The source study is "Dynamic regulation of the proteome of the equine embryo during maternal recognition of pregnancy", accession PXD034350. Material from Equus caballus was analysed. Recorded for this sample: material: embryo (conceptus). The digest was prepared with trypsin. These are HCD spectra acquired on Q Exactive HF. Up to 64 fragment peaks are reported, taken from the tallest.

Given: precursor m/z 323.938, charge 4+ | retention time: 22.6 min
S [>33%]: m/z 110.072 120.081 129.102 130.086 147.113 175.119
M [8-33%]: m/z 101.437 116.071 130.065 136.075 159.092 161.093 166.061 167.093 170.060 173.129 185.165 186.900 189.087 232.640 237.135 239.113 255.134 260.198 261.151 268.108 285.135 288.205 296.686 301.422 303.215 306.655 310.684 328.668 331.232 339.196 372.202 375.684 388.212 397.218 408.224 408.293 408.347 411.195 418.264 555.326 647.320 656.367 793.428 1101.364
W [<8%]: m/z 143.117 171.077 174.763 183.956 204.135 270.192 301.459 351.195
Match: VLSTVHTHSALK (confidence 0.99)
Modifications: none
Matched intensity: 38%
Protein match: Aminoacyl tRNA synthase complex-interacting multifunctional protein 2 (AIMP2, F7D5D9)
Species: Equus caballus
Observed mass: 1291.723 Da
Annotated peaks: 110.072: Imm-H; 129.102: y1-18; 130.086: y1-17; 147.113: y1; 185.165: a2; 260.198: y2; 331.232: y3; 388.212: y7-18^2; 397.218: y7^2; 418.264: y4; 555.326: y5; 656.367: y6; 793.428: y7